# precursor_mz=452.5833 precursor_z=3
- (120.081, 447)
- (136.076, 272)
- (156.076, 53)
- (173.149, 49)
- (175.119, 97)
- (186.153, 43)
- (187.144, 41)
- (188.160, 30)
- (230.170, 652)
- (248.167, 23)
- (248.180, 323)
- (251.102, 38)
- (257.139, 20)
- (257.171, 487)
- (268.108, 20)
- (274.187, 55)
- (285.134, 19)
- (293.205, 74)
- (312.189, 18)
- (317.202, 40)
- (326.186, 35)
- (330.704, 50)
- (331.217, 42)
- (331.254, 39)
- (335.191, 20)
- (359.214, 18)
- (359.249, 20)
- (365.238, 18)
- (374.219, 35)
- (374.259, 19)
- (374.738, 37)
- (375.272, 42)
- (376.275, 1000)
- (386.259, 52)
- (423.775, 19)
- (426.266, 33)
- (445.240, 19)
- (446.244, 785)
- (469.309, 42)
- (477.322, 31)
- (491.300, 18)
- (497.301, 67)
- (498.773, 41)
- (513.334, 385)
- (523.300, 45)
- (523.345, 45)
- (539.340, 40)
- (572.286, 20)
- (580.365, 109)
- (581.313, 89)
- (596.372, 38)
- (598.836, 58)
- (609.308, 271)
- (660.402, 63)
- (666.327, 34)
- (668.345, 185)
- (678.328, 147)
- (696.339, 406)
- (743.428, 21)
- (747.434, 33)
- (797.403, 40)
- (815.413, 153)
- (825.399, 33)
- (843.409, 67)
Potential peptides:
1. (+229.16)-TDYSFHK(+229.16) - 99%
Mods: a TMT 6/10/11-plex tag on the N-terminus and a TMT 6/10/11-plex tag on K7
Calculated mass: 1354.7287 Da
Precursor error: -0.5 ppm
Backbone bonds with an ion: 6 of 6
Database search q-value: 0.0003
Protein's organism: Homo sapiens
What each peak is: imm. F 120.081, imm. Y 136.076, intact tag 230.170, int YS 251.102, int FH-CO 257.139, y2^2 257.171, int FH 285.134, y3^2 330.704, b1 331.217, y1-NH3 359.249, y4^2 374.219, y1 376.275, b2 446.244, y2 513.334, a3 581.313, b3 609.308, y3 660.402, a4 668.345, b4-H2O 678.328, b4 696.339, y4 747.434, a5 815.413, b5-H2O 825.399, b5 843.409

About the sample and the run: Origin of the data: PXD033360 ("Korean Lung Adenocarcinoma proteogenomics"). The specimen is from Homo sapiens. Recorded for this sample: material: lung tissue; clinical group: never-smoker lung adenocarcinoma without EGFR or ALK alteration; extract: tryptic peptides, high-pH reversed-phase fraction, global proteome; fraction: 20. The protein sample was treated with trypsin for digestion. For these measurements the instrument was Q Exactive and fragmentation was done by HCD.